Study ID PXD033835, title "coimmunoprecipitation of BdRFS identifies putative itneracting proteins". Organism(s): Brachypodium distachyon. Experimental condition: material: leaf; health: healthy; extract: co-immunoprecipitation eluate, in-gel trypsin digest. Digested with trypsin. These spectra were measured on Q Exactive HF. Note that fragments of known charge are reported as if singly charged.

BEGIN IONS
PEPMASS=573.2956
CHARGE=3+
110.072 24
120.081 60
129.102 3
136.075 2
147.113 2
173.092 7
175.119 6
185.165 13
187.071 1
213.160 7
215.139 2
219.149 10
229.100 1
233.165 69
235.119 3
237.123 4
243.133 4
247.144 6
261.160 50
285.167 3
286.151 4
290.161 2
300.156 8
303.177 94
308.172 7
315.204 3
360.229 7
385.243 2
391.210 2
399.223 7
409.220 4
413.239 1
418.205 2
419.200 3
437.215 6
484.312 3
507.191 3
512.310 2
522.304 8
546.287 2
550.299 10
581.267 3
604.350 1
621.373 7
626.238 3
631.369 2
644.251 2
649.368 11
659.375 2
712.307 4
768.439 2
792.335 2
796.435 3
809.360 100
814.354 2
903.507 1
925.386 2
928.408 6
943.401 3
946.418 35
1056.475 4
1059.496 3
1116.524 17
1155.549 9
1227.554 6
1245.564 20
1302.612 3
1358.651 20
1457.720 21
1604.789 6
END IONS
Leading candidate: IFVIEGLHPMYDQR
Posterior probability: 99%
Calculated monoisotopic mass: 1716.8658 Da
Error: -0.5 ppm
Matched intensity: 85%
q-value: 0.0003
From protein: Phosphoribulokinase (LOC100837995, I1ICV8)
Organism: Brachypodium distachyon
Neutral mass: 1716.865 Da
Order not shown by the fragments: none
Annotation: 110.072 [immonium H], 120.081 [immonium F], 136.075 [immonium Y], 175.119 [y1], 185.165 [internal-VI-CO], 187.071 [internal-EG], 213.160 [internal-VI], 215.139 [internal-IE-CO], 219.149 [internal-FV-CO], 229.100 [internal-PM], 233.165 [a2], 235.119 [internal-HP], 243.133 [internal-IE], 247.144 [internal-FV], 261.160 [b2], 285.167 [y2-H2O], 286.151 [y2-NH3], 300.156 [internal-IEG], 303.177 [y2], 308.172 [internal-GLH], 360.229 [b3], 399.223 [internal-VIEG], 413.239 [internal-IEGL], 418.205 [y3], 437.215 [internal-EGLH], 507.191 [internal-PMYD], 581.267 [y4], 659.375 [b6], 712.307 [y5], 792.335 [y6-NH3], 809.360 [y6], 928.408 [y7-H2O], 946.418 [y7], 1059.496 [y8], 1116.524 [y9], 1227.554 [y10-H2O], 1245.564 [y10], 1358.651 [y11], 1457.720 [y12], 1604.789 [y13]